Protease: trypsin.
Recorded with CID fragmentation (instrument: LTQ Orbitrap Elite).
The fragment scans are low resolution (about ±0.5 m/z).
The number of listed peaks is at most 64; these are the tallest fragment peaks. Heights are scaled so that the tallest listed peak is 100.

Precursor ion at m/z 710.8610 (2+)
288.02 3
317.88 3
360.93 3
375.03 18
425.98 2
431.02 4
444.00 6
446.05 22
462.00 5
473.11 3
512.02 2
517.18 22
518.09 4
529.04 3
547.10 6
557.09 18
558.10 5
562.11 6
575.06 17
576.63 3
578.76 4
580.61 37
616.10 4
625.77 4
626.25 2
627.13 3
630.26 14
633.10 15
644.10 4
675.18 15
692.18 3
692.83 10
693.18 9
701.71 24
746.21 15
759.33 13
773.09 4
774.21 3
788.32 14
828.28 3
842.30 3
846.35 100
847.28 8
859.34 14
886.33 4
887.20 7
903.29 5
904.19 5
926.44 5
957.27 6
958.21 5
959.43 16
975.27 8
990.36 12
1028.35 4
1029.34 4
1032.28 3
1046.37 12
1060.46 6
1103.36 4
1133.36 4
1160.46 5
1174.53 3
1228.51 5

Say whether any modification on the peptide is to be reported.
Nope.

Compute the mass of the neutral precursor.
It is 1419.707 Da, since (m/z − 1.00728) × 2 gives that value.

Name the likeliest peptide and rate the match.
1) MDNTISELAASIR (99%)

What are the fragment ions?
{"y8": 846.35, "precursor-H2O++": 701.71, "y5": 517.18, "y4": 446.05, "y3": 375.03, "b5-H2O": 557.09, "b5": 575.06, "y9": 959.43, "y6": 630.26, "y7": 759.33, "b10": 1046.37, "b9": 975.27, "y8 13C": 847.28, "b8-NH3": 887.20, "b4-H2O": 444.00, "y10": 1060.46, "b9-H2O": 957.27, "a5": 547.10, "b8": 904.19, "b4": 462.00, "b12-H2O": 1228.51, "y5 13C": 518.09, "b10-H2O": 1028.35, "b8-H2O": 886.33, "b11": 1133.36, "b6-H2O": 644.10, "y11": 1174.53, "b3": 360.93, "y2": 288.02, "y8-H2O": 828.28}